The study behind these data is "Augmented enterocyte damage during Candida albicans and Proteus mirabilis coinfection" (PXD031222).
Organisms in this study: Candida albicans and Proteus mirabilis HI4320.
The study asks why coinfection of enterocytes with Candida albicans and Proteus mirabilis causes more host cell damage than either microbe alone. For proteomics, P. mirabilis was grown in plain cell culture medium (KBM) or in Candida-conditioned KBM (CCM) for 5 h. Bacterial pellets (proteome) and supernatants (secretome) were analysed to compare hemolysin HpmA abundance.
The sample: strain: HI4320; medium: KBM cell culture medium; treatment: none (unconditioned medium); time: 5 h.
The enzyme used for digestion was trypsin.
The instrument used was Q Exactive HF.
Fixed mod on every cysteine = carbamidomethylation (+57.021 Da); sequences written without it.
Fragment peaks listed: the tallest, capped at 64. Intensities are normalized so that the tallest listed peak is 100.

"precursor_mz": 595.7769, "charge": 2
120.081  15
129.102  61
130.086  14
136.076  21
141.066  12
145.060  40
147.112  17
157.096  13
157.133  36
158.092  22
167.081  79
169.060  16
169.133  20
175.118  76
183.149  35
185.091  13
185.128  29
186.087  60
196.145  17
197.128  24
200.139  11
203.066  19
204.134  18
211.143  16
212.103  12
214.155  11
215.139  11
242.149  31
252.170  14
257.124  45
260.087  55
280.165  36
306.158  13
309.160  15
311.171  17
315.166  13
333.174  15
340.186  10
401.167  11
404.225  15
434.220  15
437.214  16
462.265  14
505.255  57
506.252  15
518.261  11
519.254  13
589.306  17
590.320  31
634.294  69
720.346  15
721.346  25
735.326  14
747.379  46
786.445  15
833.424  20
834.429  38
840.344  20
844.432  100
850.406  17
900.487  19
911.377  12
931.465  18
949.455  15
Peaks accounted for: 145.060: b(2); 158.092: y(1)-NH3; 175.118: y(1); 260.087: b(3); 306.158: y(2); 340.186: int. PLE; 434.220: y(3); 505.255: y(4); 634.294: y(5); 747.379: y(6); 844.432: y(7); 931.465: y(8)
Peptide candidates:
- SGDSPLEAQMR: 0.99
Modified residues: none | Elemental formula: C47H79N15O19S | Theoretical neutral mass: 1189.5397 Da | Mass error: -0.4 ppm | Explained intensity: 32% | Bonds covered: 9 of 10 | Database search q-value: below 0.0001 | Organism: Proteus mirabilis | Stretches of unproven order: S1-G2
Likely co-fragmented peptide: ANAVIMATGGAGR (2+), giving 186.087: b(2); 257.124: b(3); 589.306: y(7); 720.346: y(8); 833.424: y(9)